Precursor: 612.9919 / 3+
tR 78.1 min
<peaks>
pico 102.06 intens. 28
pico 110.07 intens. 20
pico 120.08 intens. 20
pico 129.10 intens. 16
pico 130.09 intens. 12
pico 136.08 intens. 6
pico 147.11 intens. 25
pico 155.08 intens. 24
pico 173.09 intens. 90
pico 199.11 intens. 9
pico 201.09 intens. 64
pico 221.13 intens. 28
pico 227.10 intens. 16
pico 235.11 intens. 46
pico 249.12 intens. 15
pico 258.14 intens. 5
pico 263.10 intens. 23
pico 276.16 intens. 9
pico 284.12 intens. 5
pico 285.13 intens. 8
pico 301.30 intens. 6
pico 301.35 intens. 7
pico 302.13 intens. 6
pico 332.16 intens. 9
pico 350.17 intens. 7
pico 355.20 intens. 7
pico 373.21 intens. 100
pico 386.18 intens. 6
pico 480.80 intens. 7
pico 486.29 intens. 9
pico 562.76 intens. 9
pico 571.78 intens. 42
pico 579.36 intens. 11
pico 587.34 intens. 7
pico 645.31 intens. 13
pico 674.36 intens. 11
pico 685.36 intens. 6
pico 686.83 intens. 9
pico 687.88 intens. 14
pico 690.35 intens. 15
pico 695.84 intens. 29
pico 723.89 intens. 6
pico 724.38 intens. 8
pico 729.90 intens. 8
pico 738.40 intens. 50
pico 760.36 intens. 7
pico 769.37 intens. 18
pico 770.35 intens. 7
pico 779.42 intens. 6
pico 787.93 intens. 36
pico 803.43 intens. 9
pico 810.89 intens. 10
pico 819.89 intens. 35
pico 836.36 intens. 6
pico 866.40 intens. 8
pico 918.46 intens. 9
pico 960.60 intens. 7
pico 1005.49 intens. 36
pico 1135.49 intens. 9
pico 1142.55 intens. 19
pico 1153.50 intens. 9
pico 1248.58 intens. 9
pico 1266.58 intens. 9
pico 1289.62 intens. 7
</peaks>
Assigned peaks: imm E 102.06, imm F 120.08, y1-H2O 129.10, y1-NH3 130.09, y1 147.11, a2 235.11, b2 263.10, internal-TAE-H2O 284.12, internal-TAE 302.13, internal-VTTA 373.21, y11^2 687.88, y12^2 738.40, y13-NH3^2 779.42, y13^2 787.93
Best match: DFVTTAEDRSLRIWK
P(correct): 0.90
Modifications: none
Formula: C82H129N23O25
Error: +0.5 ppm
Cleavages seen: 4 of 14
Species: Mus musculus
Precursor neutral mass: 1835.954 Da
Order not shown by the fragments: D1-F2, T5-W14

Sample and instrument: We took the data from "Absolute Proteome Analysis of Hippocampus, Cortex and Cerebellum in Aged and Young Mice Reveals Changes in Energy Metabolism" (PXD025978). The material is from Mus musculus. Experimental condition: strain: C57BL/10J; extract: SDS lysate, MED FASP LysC and trypsin digest. Protease used: trypsin. Spectra were acquired by HCD fragmentation; the instrument was Q Exactive HF.